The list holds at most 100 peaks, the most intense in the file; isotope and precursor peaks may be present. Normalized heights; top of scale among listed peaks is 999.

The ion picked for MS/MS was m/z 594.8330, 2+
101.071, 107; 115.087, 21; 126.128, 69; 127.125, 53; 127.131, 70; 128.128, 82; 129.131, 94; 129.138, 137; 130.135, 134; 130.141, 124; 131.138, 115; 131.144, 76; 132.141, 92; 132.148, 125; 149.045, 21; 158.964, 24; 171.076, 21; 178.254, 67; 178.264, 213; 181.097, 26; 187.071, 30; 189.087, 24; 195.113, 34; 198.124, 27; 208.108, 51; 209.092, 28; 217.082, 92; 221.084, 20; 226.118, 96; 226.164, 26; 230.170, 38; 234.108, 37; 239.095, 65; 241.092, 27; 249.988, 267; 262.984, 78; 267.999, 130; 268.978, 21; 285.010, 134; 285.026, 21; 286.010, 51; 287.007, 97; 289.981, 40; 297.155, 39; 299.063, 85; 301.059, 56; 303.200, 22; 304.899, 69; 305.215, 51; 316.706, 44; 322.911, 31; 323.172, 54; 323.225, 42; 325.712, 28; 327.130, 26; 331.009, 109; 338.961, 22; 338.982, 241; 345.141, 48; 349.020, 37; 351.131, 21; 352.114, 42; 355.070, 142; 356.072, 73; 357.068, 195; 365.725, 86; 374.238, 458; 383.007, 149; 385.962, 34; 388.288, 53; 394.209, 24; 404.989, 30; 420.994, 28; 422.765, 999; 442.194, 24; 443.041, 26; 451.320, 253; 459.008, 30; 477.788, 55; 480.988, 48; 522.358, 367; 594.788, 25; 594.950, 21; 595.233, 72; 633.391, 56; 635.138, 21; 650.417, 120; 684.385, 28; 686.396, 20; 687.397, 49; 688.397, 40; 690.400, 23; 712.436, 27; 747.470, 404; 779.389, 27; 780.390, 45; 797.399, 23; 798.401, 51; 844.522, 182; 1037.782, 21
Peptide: TDQPPQAK(+304.21) (confident)
Elemental formula: C45[13C]7H86N12[15N]2O17 | Theoretical neutral mass: 1187.6471 Da | Explained intensity: 56% | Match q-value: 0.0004 | From protein: Heat shock 70 kDa protein 4 (Hspa4, Q61316) | Taxon: Mus musculus
Explained peaks: immonium Q = 101.071; reporter ion = 126.128; reporter ion = 127.125; reporter ion = 127.131; reporter ion = 128.128; reporter ion = 129.131; reporter ion = 129.138; reporter ion = 130.135; reporter ion = 130.141; reporter ion = 131.138; reporter ion = 131.144; reporter ion = 132.141; reporter ion = 132.148; a2 = 189.087; int PP = 195.113; int QP-CO = 198.124; b2 = 217.082; int QP = 226.118; int PQA = 297.155; cleaved tag = 305.215; int QPP = 323.172; b3-H2O = 327.130; b3 = 345.141; y4-NH3(2+) = 365.725; y4(2+) = 374.238; int PPQA = 394.209; y5(2+) = 422.765; b4 = 442.194; y1 = 451.320; y2 = 522.358; y3-NH3 = 633.391; y3 = 650.417; y4 = 747.470; y5 = 844.522

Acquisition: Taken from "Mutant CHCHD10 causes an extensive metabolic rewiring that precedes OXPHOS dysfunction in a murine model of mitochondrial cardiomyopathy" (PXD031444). The sample derives from Mus musculus. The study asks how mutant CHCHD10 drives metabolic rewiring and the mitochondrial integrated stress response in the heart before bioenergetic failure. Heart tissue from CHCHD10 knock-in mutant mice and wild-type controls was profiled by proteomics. Conditions of this sample: material: heart. Digestion: trypsin. Peptides were fragmented with HCD and the spectra were recorded on Orbitrap Fusion Lumos.